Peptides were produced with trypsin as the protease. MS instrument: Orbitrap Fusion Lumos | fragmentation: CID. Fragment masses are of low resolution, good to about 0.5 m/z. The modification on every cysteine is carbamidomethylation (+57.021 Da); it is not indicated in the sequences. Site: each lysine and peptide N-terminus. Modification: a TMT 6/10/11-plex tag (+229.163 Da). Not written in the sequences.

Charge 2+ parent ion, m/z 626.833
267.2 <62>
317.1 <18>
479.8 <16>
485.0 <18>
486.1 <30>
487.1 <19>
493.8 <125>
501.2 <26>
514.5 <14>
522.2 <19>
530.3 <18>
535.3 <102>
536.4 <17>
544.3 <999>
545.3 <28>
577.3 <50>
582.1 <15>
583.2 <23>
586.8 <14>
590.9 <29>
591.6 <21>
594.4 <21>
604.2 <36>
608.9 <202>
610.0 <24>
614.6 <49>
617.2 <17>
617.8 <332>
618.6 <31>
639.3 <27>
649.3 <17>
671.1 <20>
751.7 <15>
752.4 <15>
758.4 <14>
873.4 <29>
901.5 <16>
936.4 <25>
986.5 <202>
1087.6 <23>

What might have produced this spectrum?
1. SPSLGSDLTF [high]

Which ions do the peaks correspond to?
{"p-H2O 2+": 617.8, "b8": 986.5, "y2": 267.2, "b7": 873.4, "y6": 639.3, "b3": 501.2, "y9": 936.4, "b9": 1087.6, "b6": 758.4}

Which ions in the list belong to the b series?
b3, b6, b7, b8 and b9.

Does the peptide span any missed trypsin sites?
No, none.

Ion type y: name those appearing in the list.
y2, y6 and y9.